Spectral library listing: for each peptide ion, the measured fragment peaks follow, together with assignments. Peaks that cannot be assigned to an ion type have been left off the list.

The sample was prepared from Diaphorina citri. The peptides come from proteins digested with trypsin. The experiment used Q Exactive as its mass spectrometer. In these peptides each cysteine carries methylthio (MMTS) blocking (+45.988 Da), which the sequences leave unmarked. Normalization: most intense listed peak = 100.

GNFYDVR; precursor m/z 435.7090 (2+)
(72.081 63) immonium V
(120.081 77) immonium F
(136.075 28) immonium Y
(155.045 37) b2-NH3+
(172.071 40) b2+
(175.119 31) y1+
(274.186 100) y2+
(389.213 47) y3+
Posterior probability: 99%

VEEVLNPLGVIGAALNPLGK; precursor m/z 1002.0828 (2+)
(183.149 20) int. PL-CO
(185.165 16) int. VL-CO
(201.124 36) a2+
(211.143 16) int. PL
(213.161 11) int. VL
(229.118 58) b2+
(268.165 11) int. PLG
(358.161 91) b3+
(414.270 60) y4+
(429.234 15) a4+
(457.230 45) b4+
(528.316 22) y5+
(542.317 13) a5+
(570.312 19) b5+
(667.334 14) b6-NH3+
(684.358 16) b6+
(783.476 15) y8+
(840.492 48) y9+
(951.511 14) b9+
(953.575 28) y10+
(1109.667 34) y12+
(1319.801 100) y14+
(1433.832 47) y15+
Posterior probability: 99%

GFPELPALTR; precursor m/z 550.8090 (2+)
(84.045 27) immonium E-H2O
(86.097 100) immonium L/I
(102.055 18) immonium E
(120.081 43) immonium F
(175.118 13) y1+
(177.102 30) a2+
(199.109 22) int. PE-CO
(227.103 67) int. PE
(340.187 20) int. PEL
(448.762 39) y8++
(557.340 92) y5+
(670.422 32) y6+
(799.465 19) y7+
(896.518 18) y8+
Posterior probability: 99%

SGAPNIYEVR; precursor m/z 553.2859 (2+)
(84.045 30) immonium E-H2O
(86.097 100) immonium L/I
(102.055 20) immonium E
(117.066 7) a2+
(129.065 5) int. GA
(136.075 76) immonium Y
(145.061 48) b2+
(158.092 5) y1-NH3+
(175.119 24) y1+
(184.107 7) int. PN-CO
(198.086 6) b3-H2O+
(212.103 42) int. PN
(216.098 10) b3+
(274.186 25) y2+
(325.186 11) int. PNI
(403.227 15) y3+
(437.226 12) y7-NH3++
(445.741 34) y7++
(566.291 36) y4+
(679.378 29) y5+
(776.389 8) y6-NH3+
(793.422 22) y6+
(890.468 30) y7+
Posterior probability: 99%